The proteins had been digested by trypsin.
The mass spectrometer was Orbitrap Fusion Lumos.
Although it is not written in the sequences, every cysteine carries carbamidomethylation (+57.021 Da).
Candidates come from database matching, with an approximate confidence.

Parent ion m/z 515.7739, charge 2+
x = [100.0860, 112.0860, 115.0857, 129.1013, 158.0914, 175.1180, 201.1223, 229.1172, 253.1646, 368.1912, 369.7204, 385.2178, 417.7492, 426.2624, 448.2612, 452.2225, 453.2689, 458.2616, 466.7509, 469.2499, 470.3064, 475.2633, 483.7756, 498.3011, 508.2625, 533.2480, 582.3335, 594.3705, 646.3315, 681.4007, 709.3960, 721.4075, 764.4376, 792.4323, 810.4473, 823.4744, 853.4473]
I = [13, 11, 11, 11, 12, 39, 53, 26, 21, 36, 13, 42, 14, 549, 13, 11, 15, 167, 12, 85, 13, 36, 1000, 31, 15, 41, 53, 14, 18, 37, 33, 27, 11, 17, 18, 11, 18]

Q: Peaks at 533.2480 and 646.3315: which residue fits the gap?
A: The two peaks differ by 113.0835; this matches leucine or isoleucine (L/I), residue mass 113.0841.

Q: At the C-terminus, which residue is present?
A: Residue: arginine (R).

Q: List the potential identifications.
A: DLRIPNM(ox)R
Chance of being right: 0.99

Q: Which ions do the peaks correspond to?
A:
112.0860 immonium R-NH3
158.0914 y1-NH3
175.1180 y1
201.1223 a2
229.1172 b2
368.1912 b3-NH3
385.2178 b3
426.2624 y7-CH4SO(2+)
458.2616 y7(2+)
469.2499 y4-CH4SO
470.3064 a4
483.7756 precursor-CH4SO(2+)
498.3011 b4
533.2480 y4
582.3335 y5-CH4SO
646.3315 y5
681.4007 a6
709.3960 b6
792.4323 b7-CH4SO

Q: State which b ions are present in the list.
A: b2, b3, b4 and b6.

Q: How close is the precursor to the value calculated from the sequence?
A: The computed m/z is 515.7768; the error is therefore -5.5 ppm.